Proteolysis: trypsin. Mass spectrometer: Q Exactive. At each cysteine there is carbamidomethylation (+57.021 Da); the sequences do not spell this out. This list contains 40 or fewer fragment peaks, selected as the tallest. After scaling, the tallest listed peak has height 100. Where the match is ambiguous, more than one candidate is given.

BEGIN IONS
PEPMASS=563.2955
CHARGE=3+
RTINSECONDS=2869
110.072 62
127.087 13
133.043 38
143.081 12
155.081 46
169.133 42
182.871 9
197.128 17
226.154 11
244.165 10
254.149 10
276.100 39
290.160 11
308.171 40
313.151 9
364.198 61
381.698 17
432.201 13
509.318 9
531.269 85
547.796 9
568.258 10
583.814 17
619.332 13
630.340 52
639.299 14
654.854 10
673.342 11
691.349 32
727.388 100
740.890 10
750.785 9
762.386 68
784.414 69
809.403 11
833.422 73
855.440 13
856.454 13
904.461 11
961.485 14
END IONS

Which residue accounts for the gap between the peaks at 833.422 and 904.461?
The separation is 71.039, consistent with alanine (A) at residue mass 71.037.

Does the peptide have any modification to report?
No modification to report.

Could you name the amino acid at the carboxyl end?
C = cysteine.

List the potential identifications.
VAHPNTAAAAGPVVRPC, 99%

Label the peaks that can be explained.
| m/z | ion |
|---|---|
| 110.07 | imm H |
| 127.09 | internal-GP-CO |
| 133.04 | imm C(cam) |
| 143.08 | internal-AA |
| 155.08 | internal-GP |
| 169.13 | internal-PV-CO |
| 197.13 | internal-PV |
| 254.15 | internal-GPV |
| 276.10 | y2 |
| 290.16 | b3-H2O |
| 308.17 | b3 |
| 313.15 | internal-PNT |
| 364.20 | y6^2 |
| 381.70 | b8^2 |
| 432.20 | y3 |
| 531.27 | y4 |
| 630.34 | y5 |
| 673.34 | b7-H2O |
| 691.35 | b7 |
| 727.39 | y6 |
| 762.39 | b8 |
| 784.41 | y7 |
| 833.42 | b9 |
| 855.44 | y8 |
| 904.46 | b10 |
| 961.49 | b11 |

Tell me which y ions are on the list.
y2, y3, y4, y5, y6, y7 and y8.

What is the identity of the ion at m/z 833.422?
Peak m/z 833.422 -> b9: the first 9 residues (VAHPNTAAA), charge 1+.

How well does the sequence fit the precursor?
+1.3 ppm, based on a calculated m/z of 563.2947.

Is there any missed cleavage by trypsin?
The peptide contains none.